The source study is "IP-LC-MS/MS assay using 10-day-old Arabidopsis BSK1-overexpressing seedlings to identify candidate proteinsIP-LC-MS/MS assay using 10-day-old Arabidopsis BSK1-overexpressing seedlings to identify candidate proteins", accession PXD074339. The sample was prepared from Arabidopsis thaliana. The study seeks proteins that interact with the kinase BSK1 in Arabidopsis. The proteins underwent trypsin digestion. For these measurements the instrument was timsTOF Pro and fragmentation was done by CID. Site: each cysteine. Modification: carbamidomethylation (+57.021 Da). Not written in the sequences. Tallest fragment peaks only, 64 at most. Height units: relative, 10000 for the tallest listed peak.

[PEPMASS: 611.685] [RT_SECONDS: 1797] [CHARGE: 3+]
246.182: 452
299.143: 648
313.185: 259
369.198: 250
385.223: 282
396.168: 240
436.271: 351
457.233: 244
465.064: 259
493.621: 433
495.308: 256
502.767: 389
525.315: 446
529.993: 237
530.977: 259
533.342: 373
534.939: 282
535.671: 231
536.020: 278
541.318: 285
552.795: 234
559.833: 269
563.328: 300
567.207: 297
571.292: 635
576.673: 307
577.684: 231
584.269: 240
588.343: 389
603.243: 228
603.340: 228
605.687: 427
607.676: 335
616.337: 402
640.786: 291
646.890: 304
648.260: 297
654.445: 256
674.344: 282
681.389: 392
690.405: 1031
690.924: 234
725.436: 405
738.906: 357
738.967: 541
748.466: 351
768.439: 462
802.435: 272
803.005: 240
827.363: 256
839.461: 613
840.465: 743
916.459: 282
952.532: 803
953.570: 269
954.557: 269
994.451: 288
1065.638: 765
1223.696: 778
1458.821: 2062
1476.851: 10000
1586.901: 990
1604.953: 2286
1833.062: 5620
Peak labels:
246.182  y(2)
588.343  y(5)
839.461  y(7)
952.532  y(8)
1476.851  y(13)
738.906  y(13)++
1604.953  y(14)
768.439  b(7)
1458.821  b(13)
681.389  y(12)-H2O++
1586.901  y(14)-H2O
605.687  precursor-H2O+++
313.185  int KPS
Best hit: DLKPSNLLINHRGEVK, 0.99
Modified residues: none
Formula: C80H137N25O24
Calculated mass: 1832.0268 Da
Matched intensity: 46%
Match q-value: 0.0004